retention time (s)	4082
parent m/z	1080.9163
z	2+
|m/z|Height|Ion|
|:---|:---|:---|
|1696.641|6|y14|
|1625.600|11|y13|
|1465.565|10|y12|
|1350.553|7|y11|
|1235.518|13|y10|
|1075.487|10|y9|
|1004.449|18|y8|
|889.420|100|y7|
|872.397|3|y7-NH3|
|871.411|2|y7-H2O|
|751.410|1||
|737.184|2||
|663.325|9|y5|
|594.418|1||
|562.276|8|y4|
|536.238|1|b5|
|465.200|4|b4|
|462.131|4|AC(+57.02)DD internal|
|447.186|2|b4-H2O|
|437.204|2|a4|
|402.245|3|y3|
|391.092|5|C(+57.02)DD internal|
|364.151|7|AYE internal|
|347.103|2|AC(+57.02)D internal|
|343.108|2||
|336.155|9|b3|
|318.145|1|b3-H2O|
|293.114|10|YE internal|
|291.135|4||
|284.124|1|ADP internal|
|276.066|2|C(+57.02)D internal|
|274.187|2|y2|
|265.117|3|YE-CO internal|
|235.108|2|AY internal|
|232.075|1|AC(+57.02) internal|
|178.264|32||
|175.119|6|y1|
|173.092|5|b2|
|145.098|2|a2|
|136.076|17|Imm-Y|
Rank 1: TAYEAC(+57.02)DDC(+57.02)ADPETC(+57.02)QVR - 99%
Modifications: carbamidomethylation on C6, carbamidomethylation on C9 and carbamidomethylation on C15
Elemental formula: C84H129N25O36S3
Explained intensity: 87%
Bond coverage: 15 of 17
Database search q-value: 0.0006
From protein: Hypothetical conserved protein (RHE_CH03364, Q2K4V9)
Protein positions: 95-112
Organism: Rhizobium etli
Precursor neutral mass: 2159.818 Da

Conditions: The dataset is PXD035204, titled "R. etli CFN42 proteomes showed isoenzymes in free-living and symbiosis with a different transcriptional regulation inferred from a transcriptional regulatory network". Origin (species): Rhizobium etli CFN 42. Sample conditions: strain: CFN42; material: free-living cells; setting: free-living culture; time: 6 h growth; medium: minimal medium with ammonium chloride and succinate. The proteins had been digested by trypsin. The measurements used LTQ as the mass spectrometer and HCD for fragmentation.